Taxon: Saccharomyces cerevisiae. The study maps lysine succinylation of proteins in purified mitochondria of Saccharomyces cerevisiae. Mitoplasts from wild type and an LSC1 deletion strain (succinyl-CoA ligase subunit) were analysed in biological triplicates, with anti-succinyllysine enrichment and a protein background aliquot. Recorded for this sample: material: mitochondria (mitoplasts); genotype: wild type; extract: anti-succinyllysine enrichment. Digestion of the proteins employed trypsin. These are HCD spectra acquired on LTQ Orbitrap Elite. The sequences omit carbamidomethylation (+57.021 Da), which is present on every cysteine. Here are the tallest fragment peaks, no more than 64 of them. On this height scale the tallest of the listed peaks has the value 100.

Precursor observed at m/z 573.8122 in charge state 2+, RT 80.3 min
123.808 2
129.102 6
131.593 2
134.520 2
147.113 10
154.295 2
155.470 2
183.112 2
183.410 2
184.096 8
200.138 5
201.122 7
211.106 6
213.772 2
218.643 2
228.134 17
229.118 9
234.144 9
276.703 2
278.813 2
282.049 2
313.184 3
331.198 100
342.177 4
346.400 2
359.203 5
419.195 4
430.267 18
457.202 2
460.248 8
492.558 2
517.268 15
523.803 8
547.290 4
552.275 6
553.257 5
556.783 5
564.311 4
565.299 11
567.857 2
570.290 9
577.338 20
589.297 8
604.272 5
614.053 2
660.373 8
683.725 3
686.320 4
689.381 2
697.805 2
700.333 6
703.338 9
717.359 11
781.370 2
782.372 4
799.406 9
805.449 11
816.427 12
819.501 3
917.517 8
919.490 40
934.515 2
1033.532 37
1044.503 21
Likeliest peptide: INNK[+100.0160]FVPSK (prob. 90%)
Modifications: succinylation on K4 | Theoretical neutral mass: 1145.6081 Da | Share of listed intensity explained: 71% | Bonds covered: 8 of 8 | Protein match: Potassium-activated aldehyde dehydrogenase, mitochondrial (ALD4, P46367) | Protein positions: 49-57 | Taxon: Saccharomyces cerevisiae | Peptide ends: one end was not made by the enzyme | Residues the ladder does not order: none
Assigned peaks: 129.102 -> y1-H2O | 147.113 -> y1 | 200.138 -> a2 | 211.106 -> b2-NH3 | 228.134 -> b2 | 234.144 -> y2 | 313.184 -> y3-H2O | 331.198 -> y3 | 342.177 -> b3 | 430.267 -> y4 | 457.202 -> internal NNK[+100.0160] | 460.248 -> y7 2+ | 517.268 -> y8 2+ | 552.275 -> b4-H2O | 553.257 -> b4-NH3 | 565.299 -> precursor-NH3 2+ | 570.290 -> b4 | 577.338 -> y5 | 589.297 -> internal NK[+100.0160]FV | 604.272 -> internal NNK[+100.0160]F | 700.333 -> b5-NH3 | 717.359 -> b5 | 799.406 -> b6-NH3 | 805.449 -> y6 | 816.427 -> b6 | 919.490 -> y7 | 1033.532 -> y8